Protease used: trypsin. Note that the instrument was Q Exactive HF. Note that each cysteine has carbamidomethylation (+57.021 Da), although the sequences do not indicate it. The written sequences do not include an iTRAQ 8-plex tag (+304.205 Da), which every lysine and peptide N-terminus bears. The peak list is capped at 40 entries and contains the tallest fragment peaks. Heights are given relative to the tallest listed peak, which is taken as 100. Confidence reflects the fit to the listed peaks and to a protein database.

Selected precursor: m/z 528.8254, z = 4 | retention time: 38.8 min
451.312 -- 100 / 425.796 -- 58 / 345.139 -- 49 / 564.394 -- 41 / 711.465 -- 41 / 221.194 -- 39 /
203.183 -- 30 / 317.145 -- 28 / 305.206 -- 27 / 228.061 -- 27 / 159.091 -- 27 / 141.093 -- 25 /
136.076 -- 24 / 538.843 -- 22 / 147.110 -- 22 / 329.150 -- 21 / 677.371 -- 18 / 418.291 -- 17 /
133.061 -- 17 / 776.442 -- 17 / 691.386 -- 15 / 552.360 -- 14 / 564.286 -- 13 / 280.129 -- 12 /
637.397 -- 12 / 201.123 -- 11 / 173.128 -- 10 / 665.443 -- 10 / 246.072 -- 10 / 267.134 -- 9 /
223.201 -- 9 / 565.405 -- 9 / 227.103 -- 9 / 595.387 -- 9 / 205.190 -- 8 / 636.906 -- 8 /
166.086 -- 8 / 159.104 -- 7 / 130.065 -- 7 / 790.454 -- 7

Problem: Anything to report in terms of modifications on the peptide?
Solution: Modifications to report: none.

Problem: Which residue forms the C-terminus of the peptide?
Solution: Lysine, symbol K.

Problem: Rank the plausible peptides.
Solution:
1. IKPELTANWK (prob. 99%)

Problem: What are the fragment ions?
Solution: 159.09 imm. W, 305.21 whole tag, 418.29 b1, 425.80 b2++, 451.31 y1, 538.84 b4++, 595.39 b5++, 636.91 b6-H2O++

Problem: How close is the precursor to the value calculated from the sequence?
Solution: The m/z should be 528.8290 in theory, so the error is -6.9 ppm.

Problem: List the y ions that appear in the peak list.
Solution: y1.

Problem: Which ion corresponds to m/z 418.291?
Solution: For m/z 418.291, the assignment is b1: the first residue (I), charge 1+.